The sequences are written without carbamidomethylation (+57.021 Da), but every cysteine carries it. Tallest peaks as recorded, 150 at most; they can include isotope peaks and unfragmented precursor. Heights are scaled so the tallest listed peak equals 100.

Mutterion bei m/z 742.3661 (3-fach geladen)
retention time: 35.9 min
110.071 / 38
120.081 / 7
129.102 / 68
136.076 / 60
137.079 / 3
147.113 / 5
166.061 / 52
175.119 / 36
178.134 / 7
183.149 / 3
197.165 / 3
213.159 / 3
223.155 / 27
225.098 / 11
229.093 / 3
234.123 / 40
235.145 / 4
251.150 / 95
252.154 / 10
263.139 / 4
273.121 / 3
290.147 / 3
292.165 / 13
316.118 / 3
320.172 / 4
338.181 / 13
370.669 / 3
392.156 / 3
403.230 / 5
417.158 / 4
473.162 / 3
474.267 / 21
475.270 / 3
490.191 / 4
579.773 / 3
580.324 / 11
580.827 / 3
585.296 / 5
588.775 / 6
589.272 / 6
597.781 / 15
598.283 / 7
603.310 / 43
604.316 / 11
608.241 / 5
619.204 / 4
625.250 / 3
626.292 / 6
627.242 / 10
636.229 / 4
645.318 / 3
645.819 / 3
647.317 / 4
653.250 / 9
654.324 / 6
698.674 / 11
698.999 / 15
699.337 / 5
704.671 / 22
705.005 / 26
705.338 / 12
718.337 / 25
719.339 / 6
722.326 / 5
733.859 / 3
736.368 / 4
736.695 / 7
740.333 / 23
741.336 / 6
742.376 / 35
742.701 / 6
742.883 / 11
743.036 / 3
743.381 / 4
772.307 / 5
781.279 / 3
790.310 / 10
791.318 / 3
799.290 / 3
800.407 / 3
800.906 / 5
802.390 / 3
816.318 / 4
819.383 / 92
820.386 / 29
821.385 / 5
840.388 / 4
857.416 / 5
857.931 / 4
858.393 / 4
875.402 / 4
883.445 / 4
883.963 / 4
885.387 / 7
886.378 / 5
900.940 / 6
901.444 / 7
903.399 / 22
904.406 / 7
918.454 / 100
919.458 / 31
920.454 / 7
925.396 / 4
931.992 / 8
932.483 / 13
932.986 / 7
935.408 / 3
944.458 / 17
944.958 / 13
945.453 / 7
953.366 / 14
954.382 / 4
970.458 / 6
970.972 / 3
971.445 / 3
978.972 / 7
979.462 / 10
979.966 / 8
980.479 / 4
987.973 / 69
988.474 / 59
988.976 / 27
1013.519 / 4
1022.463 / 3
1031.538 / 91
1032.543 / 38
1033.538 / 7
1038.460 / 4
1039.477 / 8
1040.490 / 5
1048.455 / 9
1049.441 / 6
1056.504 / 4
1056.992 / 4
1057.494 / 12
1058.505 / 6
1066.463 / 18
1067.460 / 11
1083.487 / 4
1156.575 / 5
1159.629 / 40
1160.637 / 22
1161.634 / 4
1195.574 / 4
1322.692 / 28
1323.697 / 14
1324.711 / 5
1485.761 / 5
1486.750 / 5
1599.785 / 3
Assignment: IHSSSNNYYKLVTDEALDR, almost certain
Error: +0.2 ppm; Intensity explained: 74%; Order taken from the database: S5-N6
Assignments: y1 175.12; y2 290.15; y3 403.23; y4 474.27; y5 603.31; y6 718.34; y7 819.38; y8 918.45; y9 1031.54; y10 1159.63; y10^2 580.32; y11 1322.69; y12 1485.76; y13^2 800.41; y15^2 900.94; y16^2 944.46; y17^2 987.97; y18^2 1056.50; y18^3 704.67; b2 251.15; b3 338.18; b6 626.29; b7 740.33; b7^2 370.67; b8 903.40; b9 1066.46; b10^2 597.78; b11^2 654.32; y2-NH3 273.12; y5-H2O 585.30; y9-H2O 1013.52; y17-H2O^2 978.97; y17-NH3^2 979.46; b3-H2O 320.17; b7-H2O 722.33; b8-H2O 885.39; b8-NH3 886.38; b9-H2O 1048.46; b9-NH3 1049.44; b10-H2O^2 588.78; b10-NH3^2 589.27; b11-H2O^2 645.32; a2 223.16; a8 875.40; a9 1038.46; precursor-H2O^3 736.37; precursor-NH3^3 736.70; int. LV 213.16; int. HS 225.10; int. NN 229.09; int. YK 292.17; int. NNY 392.16; int. TDEA 417.16; Imm-H 110.07; Imm-Y 136.08; Imm-Y 13C 137.08; b2 13C 252.15; y4 13C 475.27; y10^2 13C 580.83; b10^2 13C 598.28; y5 13C 604.32; b11-H2O^2 13C 645.82; y18^3 13C 705.01; y18^3 13C2 705.34; y6 13C 719.34; b7 13C 741.34; y13^2 13C 800.91; y7 13C 820.39; y7 13C2 821.39; y15^2 13C 901.44; b8 13C 904.41; y8 13C 919.46; y8 13C2 920.45; y16^2 13C 944.96; y16^2 13C2 945.45; y17-NH3^2 13C 979.97; y17^2 13C 988.47; y17^2 13C2 988.98; y9 13C 1032.54; y9 13C2 1033.54; b9 13C 1067.46; y10 13C 1160.64; y10 13C2 1161.63; y11 13C 1323.70; y11 13C2 1324.71

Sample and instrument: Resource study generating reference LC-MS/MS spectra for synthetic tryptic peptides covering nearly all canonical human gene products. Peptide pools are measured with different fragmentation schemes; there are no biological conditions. Experimental condition: run type: standard. Spectra were acquired by HCD fragmentation. No biological sample was used; the peptides were synthesised.